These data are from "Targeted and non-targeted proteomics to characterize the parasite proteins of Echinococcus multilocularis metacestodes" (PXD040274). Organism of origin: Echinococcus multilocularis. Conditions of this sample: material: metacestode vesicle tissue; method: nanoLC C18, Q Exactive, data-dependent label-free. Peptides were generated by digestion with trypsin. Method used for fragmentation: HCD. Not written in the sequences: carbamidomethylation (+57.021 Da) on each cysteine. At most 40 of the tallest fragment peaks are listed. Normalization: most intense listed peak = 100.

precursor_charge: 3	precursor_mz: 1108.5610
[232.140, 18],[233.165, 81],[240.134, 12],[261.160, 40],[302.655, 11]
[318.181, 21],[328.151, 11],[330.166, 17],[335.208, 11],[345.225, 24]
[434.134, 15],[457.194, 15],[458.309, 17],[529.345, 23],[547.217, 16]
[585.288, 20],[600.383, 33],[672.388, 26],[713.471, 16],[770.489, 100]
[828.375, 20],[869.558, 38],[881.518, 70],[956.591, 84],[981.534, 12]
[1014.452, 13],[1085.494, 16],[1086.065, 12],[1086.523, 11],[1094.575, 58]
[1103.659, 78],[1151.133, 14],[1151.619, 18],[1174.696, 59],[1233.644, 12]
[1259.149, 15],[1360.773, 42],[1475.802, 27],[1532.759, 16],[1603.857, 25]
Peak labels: {"232.14": "y2", "233.17": "a2", "261.16": "b2", "318.18": "b3", "328.15": "internal-PET", "330.17": "internal-TDL", "345.23": "y3", "434.13": "internal-GCTD", "457.19": "internal-PETE", "458.31": "y4", "529.35": "y5", "585.29": "internal-PETEK", "600.38": "y6", "713.47": "y7", "770.49": "y8", "869.56": "y9", "956.59": "y10", "981.53": "y18(2+)", "1086.07": "y20-NH3(2+)", "1094.58": "y20(2+)", "1103.66": "y11", "1174.70": "y12", "1259.15": "y23(2+)", "1360.77": "y13", "1475.80": "y14", "1603.86": "y15"}
Peptide call: FLGCTDLSELPETEKQDWAFSVGLAALLGR
Confidence: confident
Modified residues: only the fixed ones
Molecular formula: C149H231N37O47S
Calculated mass: 3322.6544 Da
Share of listed intensity explained: 77%
Cleavages seen: 19 of 29
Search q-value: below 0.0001
Protein: 26S proteasome non-ATPase regulatory subunit 13 (EmuJ_001148200, A0A068YGJ1)
Protein positions: 110-139
Taxon: Echinococcus multilocularis
Observed mass: 3322.661 Da